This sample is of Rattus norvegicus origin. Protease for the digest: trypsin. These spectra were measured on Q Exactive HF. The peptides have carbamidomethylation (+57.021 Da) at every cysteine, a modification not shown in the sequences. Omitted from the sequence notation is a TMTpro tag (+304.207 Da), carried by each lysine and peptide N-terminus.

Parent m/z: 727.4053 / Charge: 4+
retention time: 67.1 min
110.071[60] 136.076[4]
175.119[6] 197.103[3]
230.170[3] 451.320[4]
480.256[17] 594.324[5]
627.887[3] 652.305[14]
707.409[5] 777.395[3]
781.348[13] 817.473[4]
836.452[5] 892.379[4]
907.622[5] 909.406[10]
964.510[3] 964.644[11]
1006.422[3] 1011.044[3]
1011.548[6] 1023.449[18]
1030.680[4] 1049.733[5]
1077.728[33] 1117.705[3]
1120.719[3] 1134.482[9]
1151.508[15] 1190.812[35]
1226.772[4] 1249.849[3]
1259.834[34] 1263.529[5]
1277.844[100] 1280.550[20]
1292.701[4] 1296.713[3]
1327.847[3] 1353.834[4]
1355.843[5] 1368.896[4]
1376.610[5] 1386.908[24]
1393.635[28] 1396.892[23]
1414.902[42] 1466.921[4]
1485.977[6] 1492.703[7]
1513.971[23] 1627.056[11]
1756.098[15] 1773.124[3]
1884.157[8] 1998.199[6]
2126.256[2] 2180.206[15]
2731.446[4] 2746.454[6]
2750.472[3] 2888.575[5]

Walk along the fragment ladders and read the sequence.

Precursor (4+) at m/z 727.4053: neutral mass 2905.592 Da.

Reading from the C-terminal end, the y series starts at water plus a proton (19.018):
y1 175.119: +156.101 = R
y(n) 480.256: +305.137 = an open gap
y(n) 652.305: +172.049 = a gap that fits D + G (order open)
y(n) 781.348: +129.043 = E
y(n) 909.406: +128.058 = Q
y(n) 1023.449: +114.043 = N
y(n) 1151.508: +128.059 = Q
y(n) 1280.550: +129.042 = E
y(n) 1393.635: +113.085 = L/I
y(n) 1492.703: +99.068 = V
Gap from the last y ion to MH+: 1413.90 = an open gap

b series from the N-terminal end, starting value H+ (1.007):
b(n) 907.622: +906.615 = an open gap
b(n) 964.644: +57.022 = G
b(n) 1077.728: +113.084 = L/I
b(n) 1190.812: +113.084 = L/I
b(n) 1277.844: +87.032 = S
b(n) 1414.902: +137.058 = H
b(n) 1513.971: +99.069 = V
b(n) 1627.056: +113.085 = L/I
b(n) 1756.098: +129.042 = E
b(n) 1884.157: +128.059 = Q
b(n) 1998.199: +114.042 = N
b(n) 2126.256: +128.057 = Q

Reading, N- to C-terminus: <906.615>GLLSHVLEQNQE<172.049><305.137>R (unresolved stretches are given as masses). Mass does not tell L from I, so L stands for either.

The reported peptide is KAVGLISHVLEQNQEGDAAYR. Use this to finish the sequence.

- (tmtpro)-K(tmtpro)AV: calculated 906.615, observed 906.615
- GD: calculated 172.048, observed 172.049
- AAY: calculated 305.138, observed 305.137
Peptide mass: 2905.591 Da (calculated).

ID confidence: 0.99
Interpreted peaks: 110.071 is immonium H, 136.076 is immonium Y, 175.119 is y1, 480.256 is y4, 652.305 is y6, 781.348 is y7, 892.379 is y8-NH3, 907.622 is b3, 909.406 is y8, 964.644 is b4, 1006.422 is y9-NH3, 1023.449 is y9, 1049.733 is a5, 1077.728 is b5, 1134.482 is y10-NH3, 1151.508 is y10, 1190.812 is b6, 1249.849 is a7, 1259.834 is b7-H2O, 1263.529 is y11-NH3, 1277.844 is b7, 1280.550 is y11, 1376.610 is y12-NH3, 1386.908 is a8, 1393.635 is y12, 1396.892 is b8-H2O, 1414.902 is b8, 1485.977 is a9, 1492.703 is y13, 1513.971 is b9, 1627.056 is b10, 1756.098 is b11, 1884.157 is b12, 1998.199 is b13, 2126.256 is b14